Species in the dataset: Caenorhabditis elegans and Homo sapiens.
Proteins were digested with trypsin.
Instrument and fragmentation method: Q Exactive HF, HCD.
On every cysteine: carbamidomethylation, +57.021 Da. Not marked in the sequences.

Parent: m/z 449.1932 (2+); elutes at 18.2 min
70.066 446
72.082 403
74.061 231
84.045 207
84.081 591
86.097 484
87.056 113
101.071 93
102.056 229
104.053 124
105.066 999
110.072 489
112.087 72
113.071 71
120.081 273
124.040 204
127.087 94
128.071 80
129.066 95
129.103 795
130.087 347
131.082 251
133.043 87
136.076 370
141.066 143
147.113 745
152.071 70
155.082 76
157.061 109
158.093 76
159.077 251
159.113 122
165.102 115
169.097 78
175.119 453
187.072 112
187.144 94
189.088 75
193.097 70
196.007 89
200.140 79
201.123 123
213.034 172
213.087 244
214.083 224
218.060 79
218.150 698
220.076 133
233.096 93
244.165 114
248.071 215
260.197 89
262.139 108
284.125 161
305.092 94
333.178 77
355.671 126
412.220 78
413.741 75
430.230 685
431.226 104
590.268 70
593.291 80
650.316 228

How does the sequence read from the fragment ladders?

Precursor m/z 449.1932 at 2+ works out to 896.372 Da neutral mass.

Take water plus a proton (19.018) as the start and read the y series from the C-terminus:
y1 147.113: +128.095 = K
y2 218.150: +71.037 = A
y3 333.178: +115.028 = D
y4 430.230: +97.052 = P
y5 593.291: +163.061 = Y
y6 650.316: +57.025 = G
Beyond the last y ion, up to the whole peptide (MH+): 247.06 = tentatively C(+57.02) + S, order unknown

b ladder (N-terminus first), start = proton (1.007):
b2 248.071: +247.064 = tentatively C(+57.02) + S, order unknown
b3 305.092: +57.021 = G

Reading, N- to C-terminus: [247.064]GYPDAK (unresolved stretches are given as masses).

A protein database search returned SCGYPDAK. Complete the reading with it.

- SC[Carbamidomethyl]: calculated 247.063, observed 247.064
Total: 896.370 Da calculated, 896.372 Da from the precursor.

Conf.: 0.99
Identified fragments:
  70.07 imm P
  84.08 imm K-NH3
  129.10 y1-H2O
  130.09 y1-NH3
  133.04 imm C(cam)
  136.08 imm Y
  147.11 y1
  200.14 y2-H2O
  201.12 y2-NH3
  218.15 y2
  220.08 a2
  248.07 b2
  284.13 internal PDA
  305.09 b3
  333.18 y3
  412.22 y4-H2O
  430.23 y4
  593.29 y5
  650.32 y6